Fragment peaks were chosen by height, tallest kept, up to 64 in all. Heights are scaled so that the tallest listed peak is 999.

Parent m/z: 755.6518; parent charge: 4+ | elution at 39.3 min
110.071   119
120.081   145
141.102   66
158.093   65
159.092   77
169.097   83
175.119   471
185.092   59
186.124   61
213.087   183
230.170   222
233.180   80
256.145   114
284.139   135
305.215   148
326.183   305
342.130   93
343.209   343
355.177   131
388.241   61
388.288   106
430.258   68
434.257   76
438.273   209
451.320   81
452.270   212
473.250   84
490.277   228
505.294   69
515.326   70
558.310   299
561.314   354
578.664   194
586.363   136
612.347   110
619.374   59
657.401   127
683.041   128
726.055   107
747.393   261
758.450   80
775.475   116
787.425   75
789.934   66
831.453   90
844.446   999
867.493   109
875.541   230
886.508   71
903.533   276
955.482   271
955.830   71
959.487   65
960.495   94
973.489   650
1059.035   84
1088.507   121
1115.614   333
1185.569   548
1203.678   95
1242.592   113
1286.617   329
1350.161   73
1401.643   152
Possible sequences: {"(+304.21)-RAAATQPDAK(+304.21)DTPDEPWAFPAR": "secure, 99%"}
Modifications: a TMTpro tag on the N-terminus and a TMTpro tag on K10
Theoretical neutral mass: 3018.5809 Da
Intensity explained: 84%
Order not shown by the fragments: R1-T5, P7-D8, A9-K10, P20-A21
Annotated peaks:
175.119 y1
343.209 y3
490.277 y4
561.314 y5
747.393 y6
844.446 y7
973.489 y8
1088.507 y9
1185.569 y10
1286.617 y11
1401.643 y12
1059.035 y16^2
775.475 b5
388.241 b5^2
903.533 b6
452.270 b6^2
1115.614 b8
558.310 b8^2
867.493 b11^2
578.664 b11^3
612.347 b12^3
683.041 b14^3
726.055 b15^3
158.093 y1-NH3
326.183 y3-NH3
473.250 y4-NH3
955.482 y8-H2O
515.326 b2-NH3
586.363 b3-NH3
657.401 b4-NH3
758.450 b5-NH3
886.508 b6-NH3
875.541 a6
141.102 internal-PA-CO
169.097 internal-PA
185.092 internal-PD-CO
213.087 internal-PD
256.145 internal-PW-CO
284.139 internal-PW
342.130 internal-PDE
355.177 internal-PWA
619.374 internal-DAK(+304.21)
831.453 internal-PDAK(+304.21)D
120.081 immonium F
159.092 immonium W
305.215 intact tag

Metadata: Biological source: Homo sapiens. The sample: strain: LNCaP; material: nuclear lysate. The protease used was trypsin. Instrument: Orbitrap Exploris 480; fragmentation: HCD.